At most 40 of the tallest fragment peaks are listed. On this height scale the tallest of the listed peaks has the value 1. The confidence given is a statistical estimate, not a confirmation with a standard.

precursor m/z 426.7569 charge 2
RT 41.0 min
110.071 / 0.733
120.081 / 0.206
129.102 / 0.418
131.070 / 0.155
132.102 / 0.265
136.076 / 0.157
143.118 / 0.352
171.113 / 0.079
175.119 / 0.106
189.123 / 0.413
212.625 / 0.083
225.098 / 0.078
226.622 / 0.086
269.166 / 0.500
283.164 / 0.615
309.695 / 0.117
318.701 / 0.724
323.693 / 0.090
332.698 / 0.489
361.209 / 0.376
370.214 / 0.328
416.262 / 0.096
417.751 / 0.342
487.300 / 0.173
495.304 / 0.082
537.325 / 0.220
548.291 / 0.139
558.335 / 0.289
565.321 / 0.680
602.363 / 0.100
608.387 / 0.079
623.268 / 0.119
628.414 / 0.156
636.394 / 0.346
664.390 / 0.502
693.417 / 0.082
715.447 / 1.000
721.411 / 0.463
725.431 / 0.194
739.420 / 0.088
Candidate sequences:
  HSRALVGI (prob. 0.99)
Precursor mass error: +1.8 ppm
Share of listed intensity explained: 62%
Bonds covered: 6 of 7
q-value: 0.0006
Protein: Raftlin (RFTN1, Q14699)
Species: Homo sapiens
Matched peaks:
132.10 → y1
189.12 → y2
628.41 → y6
715.45 → y7
225.10 → b2
226.62 → b4^2+
565.32 → b5
283.16 → b5^2+
664.39 → b6
332.70 → b6^2+
721.41 → b7
361.21 → b7^2+
171.11 → y2-H2O
548.29 → b5-NH3
323.69 → b6-H2O^2+
537.33 → a5
636.39 → a6
693.42 → a7
417.75 → p-H2O^2+
110.07 → Imm-H

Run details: The origin of the sample is Homo sapiens. Recorded for this sample: extract: HLA-I bound peptides (immunoprecipitation). Take into account that no protease digestion was applied to these peptides. MS/MS on Orbitrap Fusion Lumos, fragmentation by HCD.